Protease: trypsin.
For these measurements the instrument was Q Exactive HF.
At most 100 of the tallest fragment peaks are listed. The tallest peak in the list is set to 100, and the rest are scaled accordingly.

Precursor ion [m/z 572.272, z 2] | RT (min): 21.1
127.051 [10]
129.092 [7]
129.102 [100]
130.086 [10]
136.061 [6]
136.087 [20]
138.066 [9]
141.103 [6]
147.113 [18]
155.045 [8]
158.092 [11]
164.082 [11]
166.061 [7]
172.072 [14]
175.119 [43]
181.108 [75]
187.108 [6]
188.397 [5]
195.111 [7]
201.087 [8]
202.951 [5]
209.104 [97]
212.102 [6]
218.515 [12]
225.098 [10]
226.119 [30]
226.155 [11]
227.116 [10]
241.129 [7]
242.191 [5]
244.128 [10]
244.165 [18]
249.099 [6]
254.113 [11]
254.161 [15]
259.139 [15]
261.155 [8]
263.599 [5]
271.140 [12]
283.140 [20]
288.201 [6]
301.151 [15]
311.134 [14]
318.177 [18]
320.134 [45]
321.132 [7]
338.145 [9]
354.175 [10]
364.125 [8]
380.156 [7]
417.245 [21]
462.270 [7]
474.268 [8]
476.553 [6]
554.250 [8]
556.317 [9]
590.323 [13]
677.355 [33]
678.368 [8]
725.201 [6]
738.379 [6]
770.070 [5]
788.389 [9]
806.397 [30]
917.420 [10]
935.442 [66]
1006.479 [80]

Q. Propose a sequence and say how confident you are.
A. HAEESGASVTR [very strong, 99%]

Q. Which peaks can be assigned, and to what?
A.
* 175.119 = y1 +R
* 462.270 = y4 +SVT
* 590.323 = y6 +GA
* 677.355 = y7 +S
* 806.397 = y8 +E
* 935.442 = y9 +E
* 1006.479 = y10 +A
* 209.104 = b2 +HA
* 338.145 = b3 +E
* 158.092 = y1-NH3
* 259.139 = y2-NH3
* 788.389 = y8-H2O
* 917.420 = y9-H2O
* 320.134 = b3-H2O
* 181.108 = a2
* 187.108 = internal SV
* 201.087 = internal AE